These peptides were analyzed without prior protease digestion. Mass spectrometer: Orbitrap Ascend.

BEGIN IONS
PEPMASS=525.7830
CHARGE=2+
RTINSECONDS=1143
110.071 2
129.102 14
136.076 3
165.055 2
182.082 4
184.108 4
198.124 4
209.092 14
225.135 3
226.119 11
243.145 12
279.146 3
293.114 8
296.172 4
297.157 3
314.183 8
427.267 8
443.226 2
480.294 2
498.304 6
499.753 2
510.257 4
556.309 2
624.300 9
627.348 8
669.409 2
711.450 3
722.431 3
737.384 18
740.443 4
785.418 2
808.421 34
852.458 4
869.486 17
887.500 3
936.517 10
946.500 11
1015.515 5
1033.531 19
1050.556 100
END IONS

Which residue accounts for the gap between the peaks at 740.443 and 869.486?
The gap equals 129.043 and corresponds to glutamate (E), which has a residue mass of 129.043.

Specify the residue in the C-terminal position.
It is tyrosine (Y).

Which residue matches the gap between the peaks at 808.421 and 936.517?
The spacing of 128.096 matches lysine (K), whose residue mass is 128.095.

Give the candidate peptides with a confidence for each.
NKAINKAEY - confident

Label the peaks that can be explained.
136.076 is Imm-Y, 182.082 is y1, 225.135 is b2-H2O, 226.119 is b2-NH3, 243.145 is b2, 293.114 is y2-H2O, 296.172 is b3-H2O, 297.157 is b3-NH3, 314.183 is b3, 427.267 is b4, 443.226 is int(NKAE), 510.257 is y4, 624.300 is y5, 669.409 is b6, 722.431 is b7-H2O, 737.384 is y6, 740.443 is b7, 808.421 is y7, 852.458 is b8-NH3, 869.486 is b8, 936.517 is y8, 1050.556 is precursor

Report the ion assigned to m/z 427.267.
Ion: b4. m/z: 427.267. Corresponds to the first 4 residues (NKAI), charge 1+.

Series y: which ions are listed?
y1, y4, y5, y6, y7 and y8.

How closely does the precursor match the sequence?
+0.8 ppm, based on a calculated m/z of 525.7826.

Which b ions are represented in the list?
b2, b3, b4, b6, b7 and b8.